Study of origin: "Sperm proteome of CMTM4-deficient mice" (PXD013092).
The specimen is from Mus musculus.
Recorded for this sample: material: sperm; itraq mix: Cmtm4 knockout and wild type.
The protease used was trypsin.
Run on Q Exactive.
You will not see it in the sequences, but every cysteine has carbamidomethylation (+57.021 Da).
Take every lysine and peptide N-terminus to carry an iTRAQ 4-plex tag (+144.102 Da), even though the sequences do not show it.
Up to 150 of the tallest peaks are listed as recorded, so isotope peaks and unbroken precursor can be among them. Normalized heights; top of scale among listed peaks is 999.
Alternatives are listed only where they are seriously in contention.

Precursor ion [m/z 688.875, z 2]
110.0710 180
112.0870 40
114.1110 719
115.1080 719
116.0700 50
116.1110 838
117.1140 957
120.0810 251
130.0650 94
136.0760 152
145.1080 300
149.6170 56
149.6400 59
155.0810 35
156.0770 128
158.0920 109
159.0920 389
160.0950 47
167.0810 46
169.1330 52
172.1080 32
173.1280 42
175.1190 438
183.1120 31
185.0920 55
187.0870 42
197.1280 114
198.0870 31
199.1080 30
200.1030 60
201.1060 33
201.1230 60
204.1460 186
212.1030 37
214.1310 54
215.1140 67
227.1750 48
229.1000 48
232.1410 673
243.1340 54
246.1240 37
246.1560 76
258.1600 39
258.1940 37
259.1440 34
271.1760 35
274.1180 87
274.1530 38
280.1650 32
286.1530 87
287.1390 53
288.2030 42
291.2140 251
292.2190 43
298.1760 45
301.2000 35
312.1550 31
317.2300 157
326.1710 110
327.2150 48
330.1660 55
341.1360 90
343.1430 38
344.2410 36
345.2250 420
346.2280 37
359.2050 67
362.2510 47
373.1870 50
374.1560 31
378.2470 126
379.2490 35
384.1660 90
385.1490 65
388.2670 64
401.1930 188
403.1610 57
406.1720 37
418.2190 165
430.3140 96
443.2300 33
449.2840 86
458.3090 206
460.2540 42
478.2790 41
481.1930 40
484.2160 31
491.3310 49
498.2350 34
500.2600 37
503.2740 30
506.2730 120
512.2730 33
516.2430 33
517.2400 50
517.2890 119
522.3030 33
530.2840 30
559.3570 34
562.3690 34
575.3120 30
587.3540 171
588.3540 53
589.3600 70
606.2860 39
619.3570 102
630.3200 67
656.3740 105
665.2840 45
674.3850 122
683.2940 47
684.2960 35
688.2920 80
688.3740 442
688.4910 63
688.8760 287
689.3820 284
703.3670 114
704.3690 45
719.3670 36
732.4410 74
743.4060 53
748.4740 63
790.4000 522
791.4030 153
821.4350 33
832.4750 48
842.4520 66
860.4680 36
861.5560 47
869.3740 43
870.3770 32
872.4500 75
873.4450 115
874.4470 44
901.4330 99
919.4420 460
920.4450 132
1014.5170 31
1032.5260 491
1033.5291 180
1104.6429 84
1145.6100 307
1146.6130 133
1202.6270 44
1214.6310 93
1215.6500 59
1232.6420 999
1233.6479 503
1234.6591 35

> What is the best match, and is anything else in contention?
SILESWVWGR
Conf.: 0.99
Lower-ranked matches: none in contention

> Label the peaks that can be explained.
m/z 117.1140: tag reporter
m/z 116.1110: tag reporter
m/z 114.1110: tag reporter
m/z 115.1080: tag reporter
m/z 232.1410: b1
m/z 790.4000: y6
m/z 1032.5260: y8
m/z 919.4420: y7
m/z 175.1190: y1
m/z 345.2250: b2
m/z 159.0920: immonium W
m/z 1145.6100: b8
m/z 145.1080: intact tag
m/z 688.8760: precursor 2+
m/z 689.3820: precursor 2+ isotope
m/z 458.3090: b3
m/z 401.1930: y3-NH3
m/z 204.1460: a1
m/z 1033.5291: y8 isotope
m/z 587.3540: b4
m/z 418.2190: y3
m/z 317.2300: a2
m/z 791.4030: y6 isotope
m/z 1146.6130: b8 isotope
m/z 920.4450: y7 isotope
m/z 674.3850: b5
m/z 517.2890: y4
m/z 703.3670: y5
m/z 158.0920: y1-NH3
m/z 656.3740: b5-H2O
m/z 901.4330: y7-H2O
m/z 430.3140: a3
m/z 286.1530: internal-WV
m/z 274.1180: internal-SW
m/z 215.1140: y2-NH3
m/z 842.4520: b6-H2O
m/z 385.1490: internal-ESW-H2O
m/z 403.1610: internal-ESW
m/z 330.1660: internal-LES
m/z 214.1310: y2-H2O
m/z 243.1340: internal-LE
m/z 588.3540: b4 isotope
m/z 373.1870: internal-SWV
m/z 327.2150: b2-H2O
m/z 227.1750: internal-IL
m/z 160.0950: immonium W isotope
m/z 704.3690: y5 isotope
m/z 1202.6270: b9
m/z 112.0870: immonium R-NH3
m/z 258.1600: internal-WV-CO
m/z 246.1240: internal-SW-CO
m/z 500.2600: y4-NH3
m/z 346.2280: b2 isotope
m/z 860.4680: b6
m/z 559.3570: a4
m/z 516.2430: internal-LESW
m/z 312.1550: internal-LES-H2O
m/z 1014.5170: y8-H2O

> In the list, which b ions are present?
b1, b2, b3, b4, b5, b6, b8 and b9.

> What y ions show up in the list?
y1, y3, y4, y5, y6, y7 and y8.

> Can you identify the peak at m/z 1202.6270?
You are looking at b9 at m/z 1202.6270, which corresponds to the first 9 residues (SILESWVWG), charge 1+.

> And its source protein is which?
E3 ubiquitin-protein ligase HERC2 (Herc2, Q4U2R1), residues 97 to 106.